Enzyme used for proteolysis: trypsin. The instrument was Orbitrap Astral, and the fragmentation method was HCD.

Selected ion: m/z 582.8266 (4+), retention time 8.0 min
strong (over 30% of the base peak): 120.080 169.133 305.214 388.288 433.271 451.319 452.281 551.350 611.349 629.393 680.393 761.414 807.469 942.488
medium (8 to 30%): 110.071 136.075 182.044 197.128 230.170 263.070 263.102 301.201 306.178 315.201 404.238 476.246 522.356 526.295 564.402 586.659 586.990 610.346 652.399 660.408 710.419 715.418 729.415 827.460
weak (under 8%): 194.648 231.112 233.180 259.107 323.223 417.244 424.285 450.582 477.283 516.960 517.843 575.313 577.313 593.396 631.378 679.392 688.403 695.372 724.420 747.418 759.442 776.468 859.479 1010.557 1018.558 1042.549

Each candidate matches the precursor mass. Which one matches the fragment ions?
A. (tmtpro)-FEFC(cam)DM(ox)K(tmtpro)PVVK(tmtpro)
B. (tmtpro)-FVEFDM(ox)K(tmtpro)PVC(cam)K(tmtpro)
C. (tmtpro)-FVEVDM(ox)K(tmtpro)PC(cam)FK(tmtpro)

Selected: B, (tmtpro)-FVEFDM(ox)K(tmtpro)PVC(cam)K(tmtpro). b and y ions matched: 2 for A, 13 for B and 4 for C.

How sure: very strong
Matched peaks: Imm-F at 120.080, internal-PV-CO at 169.133, internal-PV at 197.128, internal-DM(ox) at 263.070, internal-FD at 263.102, intact tag at 305.214, y2++ at 306.178, y4++ at 404.238, a1 at 424.285, y1 at 451.319, b1 at 452.281, b2 at 551.350, y2 at 611.349, a3 at 652.399, b3 at 680.393, internal-DM(ox)K(tmtpro) at 695.372, y3 at 710.419, b7++ at 761.414, internal-M(ox)K(tmtpro)PV at 776.468, y4 at 807.469, b4 at 827.460, b9++ at 859.479, b5 at 942.488